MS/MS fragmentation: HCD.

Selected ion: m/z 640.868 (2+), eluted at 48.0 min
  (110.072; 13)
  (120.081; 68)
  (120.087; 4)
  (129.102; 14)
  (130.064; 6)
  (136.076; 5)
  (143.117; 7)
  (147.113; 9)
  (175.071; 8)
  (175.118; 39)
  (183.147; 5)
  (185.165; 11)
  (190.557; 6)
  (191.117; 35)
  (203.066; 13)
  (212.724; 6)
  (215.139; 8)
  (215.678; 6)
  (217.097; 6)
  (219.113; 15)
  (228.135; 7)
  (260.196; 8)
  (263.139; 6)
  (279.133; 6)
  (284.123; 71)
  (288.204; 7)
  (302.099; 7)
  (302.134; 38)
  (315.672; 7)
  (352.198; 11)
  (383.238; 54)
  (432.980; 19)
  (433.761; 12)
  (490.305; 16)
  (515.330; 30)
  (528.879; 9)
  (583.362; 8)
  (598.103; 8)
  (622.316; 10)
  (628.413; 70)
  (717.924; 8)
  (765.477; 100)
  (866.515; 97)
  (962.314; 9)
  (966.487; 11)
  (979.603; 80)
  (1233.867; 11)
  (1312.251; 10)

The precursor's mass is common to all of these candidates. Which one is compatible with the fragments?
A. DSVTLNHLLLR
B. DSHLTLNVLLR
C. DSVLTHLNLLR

C fits best. Tally of matched b and y ions: 9 for A, 4 for B and 12 for C.

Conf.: 99%
Explained peaks: H immonium 110.072 | a2 175.071 | y1 175.118 | b2 203.066 | LT internal 215.139 | LN internal 228.135 | b3-18 284.123 | y2 288.204 | b3 302.134 | LTH internal 352.198 | y6^2 383.238 | y7^2 433.761 | y8^2 490.305 | y4 515.330 | y5 628.413 | y6 765.477 | y7 866.515 | y8 979.603